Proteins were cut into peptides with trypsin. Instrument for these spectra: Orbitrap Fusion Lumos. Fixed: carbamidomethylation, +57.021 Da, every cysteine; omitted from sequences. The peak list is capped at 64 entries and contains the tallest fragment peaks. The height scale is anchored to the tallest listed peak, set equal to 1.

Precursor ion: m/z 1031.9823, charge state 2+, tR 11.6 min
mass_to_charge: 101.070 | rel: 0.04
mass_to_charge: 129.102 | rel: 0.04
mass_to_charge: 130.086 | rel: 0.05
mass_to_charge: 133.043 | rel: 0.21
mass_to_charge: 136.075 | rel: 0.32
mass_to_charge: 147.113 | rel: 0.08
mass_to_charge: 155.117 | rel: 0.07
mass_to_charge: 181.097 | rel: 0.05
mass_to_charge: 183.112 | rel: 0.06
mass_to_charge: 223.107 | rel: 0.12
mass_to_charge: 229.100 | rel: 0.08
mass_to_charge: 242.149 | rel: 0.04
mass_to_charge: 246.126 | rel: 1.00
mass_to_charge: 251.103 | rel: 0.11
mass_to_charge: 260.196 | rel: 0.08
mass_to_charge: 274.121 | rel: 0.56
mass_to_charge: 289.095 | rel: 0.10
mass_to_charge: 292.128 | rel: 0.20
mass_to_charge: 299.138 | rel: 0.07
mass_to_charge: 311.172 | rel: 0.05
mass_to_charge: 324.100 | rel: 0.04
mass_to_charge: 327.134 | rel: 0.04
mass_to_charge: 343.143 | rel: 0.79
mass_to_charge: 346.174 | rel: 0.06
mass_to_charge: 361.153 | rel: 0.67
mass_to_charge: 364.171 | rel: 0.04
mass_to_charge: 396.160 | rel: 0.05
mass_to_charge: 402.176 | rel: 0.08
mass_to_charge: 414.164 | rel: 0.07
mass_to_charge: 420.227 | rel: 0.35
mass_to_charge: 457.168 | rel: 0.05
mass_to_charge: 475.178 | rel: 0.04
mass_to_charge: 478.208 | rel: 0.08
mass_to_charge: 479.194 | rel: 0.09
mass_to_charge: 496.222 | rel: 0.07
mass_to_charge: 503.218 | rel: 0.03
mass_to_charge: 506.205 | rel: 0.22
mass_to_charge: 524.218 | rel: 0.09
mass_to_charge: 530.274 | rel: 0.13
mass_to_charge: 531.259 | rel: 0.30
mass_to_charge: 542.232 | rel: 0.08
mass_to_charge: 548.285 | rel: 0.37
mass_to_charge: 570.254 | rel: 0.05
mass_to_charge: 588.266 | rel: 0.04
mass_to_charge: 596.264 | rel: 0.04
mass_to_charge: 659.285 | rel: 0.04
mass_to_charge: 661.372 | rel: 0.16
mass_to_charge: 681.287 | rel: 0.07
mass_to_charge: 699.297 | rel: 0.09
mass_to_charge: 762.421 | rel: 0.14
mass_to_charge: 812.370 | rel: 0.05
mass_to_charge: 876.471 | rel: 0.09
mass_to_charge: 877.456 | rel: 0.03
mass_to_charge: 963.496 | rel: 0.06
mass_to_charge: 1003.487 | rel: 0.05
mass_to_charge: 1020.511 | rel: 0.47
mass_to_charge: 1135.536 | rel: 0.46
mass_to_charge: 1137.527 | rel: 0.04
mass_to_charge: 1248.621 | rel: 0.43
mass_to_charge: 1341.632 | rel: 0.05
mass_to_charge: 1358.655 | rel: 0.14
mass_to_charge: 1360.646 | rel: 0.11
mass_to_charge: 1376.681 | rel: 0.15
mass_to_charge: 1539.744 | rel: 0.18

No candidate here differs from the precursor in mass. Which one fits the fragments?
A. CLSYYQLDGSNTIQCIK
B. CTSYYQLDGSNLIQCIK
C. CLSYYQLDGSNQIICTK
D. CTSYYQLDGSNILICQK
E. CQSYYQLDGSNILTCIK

CLSYYQLDGSNTIQCIK, choice A. b and y ions with a match: 15 for A, 5 for B, 12 for C, 3 for D and 4 for E.

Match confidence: 0.99
What each peak is: 101.070 imm. Q | 129.102 y1-H2O | 130.086 y1-NH3 | 133.043 a1 | 136.075 imm. Y | 147.113 y1 | 223.107 int(SY-CO) | 242.149 int(QL) | 246.126 a2 | 251.103 int(SY) | 260.196 y2 | 274.121 b2 | 289.095 int(QC) | 292.128 int(YQ) | 299.138 int(YY-CO) | 327.134 int(YY) | 343.143 b3-H2O | 361.153 b3 | 414.164 int(SYY) | 420.227 y3 | 496.222 a4 | 506.205 b4-H2O | 524.218 b4 | 530.274 y4-H2O | 531.259 y4-NH3 | 548.285 y4 | 661.372 y5 | 762.421 y6 | 963.496 y8 | 1003.487 y9-NH3 | 1020.511 y9 | 1135.536 y10 | 1248.621 y11 | 1376.681 y12 | 1539.744 y13